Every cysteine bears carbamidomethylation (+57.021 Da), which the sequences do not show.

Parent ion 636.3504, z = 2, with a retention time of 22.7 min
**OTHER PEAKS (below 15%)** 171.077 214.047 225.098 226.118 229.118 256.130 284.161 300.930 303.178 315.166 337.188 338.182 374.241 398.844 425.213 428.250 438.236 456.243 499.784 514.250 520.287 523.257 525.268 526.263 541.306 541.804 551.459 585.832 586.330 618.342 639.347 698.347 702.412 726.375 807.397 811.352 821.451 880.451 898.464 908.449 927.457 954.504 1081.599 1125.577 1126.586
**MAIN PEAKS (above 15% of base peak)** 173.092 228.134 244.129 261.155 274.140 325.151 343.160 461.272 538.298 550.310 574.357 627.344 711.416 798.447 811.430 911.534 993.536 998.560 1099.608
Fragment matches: 261.16 (y2 +NK) | 374.24 (y3 +I) | 461.27 (y4 +S) | 574.36 (y5 +I) | 711.42 (y6 +H) | 798.45 (y7 +S) | 911.53 (y8 +L) | 998.56 (y9 +S) | 499.78 (y9++) | 1099.61 (y10 +T) | 550.31 (y10++) | 585.83 (y11++ +A) | 173.09 (b2 +TA) | 274.14 (b3 +T) | 698.35 (b7) | 811.43 (b8 +I) | 898.46 (b9 +S) | 1125.58 (b11 +IN) | 244.13 (y2-NH3) | 1081.60 (y10-H2O) | 541.31 (y10-H2O++) | 256.13 (b3-H2O) | 343.16 (b4-H2O) | 456.24 (b5-H2O) | 880.45 (b9-H2O) | 993.54 (b10-H2O) | 627.34 (prec-H2O++) | 225.10 (internal SH) | 228.13 (internal IN) | 315.17 (internal SIN) | 338.18 (internal LSH) | 425.21 (internal SLSH) | 428.25 (internal ISIN) | 586.33 (y11++ 13C) | 1126.59 (b11 13C)
Best candidate: TATSLSHISINK, 99%
PTMs: none; Elemental formula: C54H94N16O19; Monoisotopic mass: 1270.6881 Da; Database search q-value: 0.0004

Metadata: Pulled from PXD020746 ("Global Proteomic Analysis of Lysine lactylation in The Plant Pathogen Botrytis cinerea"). Sample conditions: organism: Botrytis cinerea; strain: B05.10; material: mycelium; genotype: wild type; medium: YEPD; extract: anti-lactyllysine enriched tryptic peptides. Digestion: trypsin. Precursors were fragmented using HCD; instrument: Q Exactive HF.